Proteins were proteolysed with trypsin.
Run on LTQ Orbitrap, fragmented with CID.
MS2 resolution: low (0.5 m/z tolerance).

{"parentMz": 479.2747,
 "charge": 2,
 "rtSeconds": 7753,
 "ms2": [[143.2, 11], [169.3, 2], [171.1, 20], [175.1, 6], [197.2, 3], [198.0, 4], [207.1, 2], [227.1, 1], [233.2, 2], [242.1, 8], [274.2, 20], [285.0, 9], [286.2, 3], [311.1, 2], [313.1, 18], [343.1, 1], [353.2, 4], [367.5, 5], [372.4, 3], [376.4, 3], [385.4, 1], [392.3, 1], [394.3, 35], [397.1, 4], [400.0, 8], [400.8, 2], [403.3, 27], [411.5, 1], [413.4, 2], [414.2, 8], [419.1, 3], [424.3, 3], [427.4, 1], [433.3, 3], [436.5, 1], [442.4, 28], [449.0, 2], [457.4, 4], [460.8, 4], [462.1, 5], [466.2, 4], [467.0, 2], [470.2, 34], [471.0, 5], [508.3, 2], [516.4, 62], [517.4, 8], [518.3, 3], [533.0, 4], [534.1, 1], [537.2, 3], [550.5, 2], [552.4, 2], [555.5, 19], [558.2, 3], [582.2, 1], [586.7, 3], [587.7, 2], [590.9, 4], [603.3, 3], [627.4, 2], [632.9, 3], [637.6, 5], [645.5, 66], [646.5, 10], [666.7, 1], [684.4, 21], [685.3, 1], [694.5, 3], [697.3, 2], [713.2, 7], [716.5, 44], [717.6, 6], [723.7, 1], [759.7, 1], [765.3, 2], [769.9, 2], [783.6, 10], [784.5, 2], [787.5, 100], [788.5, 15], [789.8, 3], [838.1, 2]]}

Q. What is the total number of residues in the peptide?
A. 9 residues.

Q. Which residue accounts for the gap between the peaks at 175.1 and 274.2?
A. Here the gap is 99.1, a match for valine (V) with its residue mass of 99.1.

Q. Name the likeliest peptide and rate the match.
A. {"GIAAEIEVR": 0.99}

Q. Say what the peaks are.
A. {"y1 +R": 175.1, "y2 +V": 274.2, "y3 +E": 403.3, "y4 +I": 516.4, "y5 +E": 645.5, "y6 +A": 716.5, "y7 +A": 787.5, "y7^2+": 394.3, "b2 +GI": 171.1, "b3 +A": 242.1, "b4 +A": 313.1, "b5 +E": 442.4, "b6 +I": 555.5, "b7 +E": 684.4, "b8 +V": 783.6, "b5-H2O": 424.3, "b6-H2O": 537.2, "a2": 143.2, "p-H2O^2+": 470.2, "y4 M+1": 517.4, "y5 M+1": 646.5, "b7 M+1": 685.3, "y6 M+1": 717.6, "b8 M+1": 784.5, "y7 M+1": 788.5}

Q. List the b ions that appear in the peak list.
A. b2, b3, b4, b5, b6, b7 and b8.

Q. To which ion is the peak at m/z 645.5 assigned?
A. The signal at m/z 645.5 corresponds to y5, namely the last 5 residues (EIEVR), charge 1+.

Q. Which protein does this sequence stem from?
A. BON domain family protein (DLJ82_6249, A0A2Z4YS82, Rhizobium leguminosarum), residues 61 to 69 (not unique: other genes encoding it, 1).

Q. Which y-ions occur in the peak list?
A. y1, y2, y3, y4, y5, y6 and y7.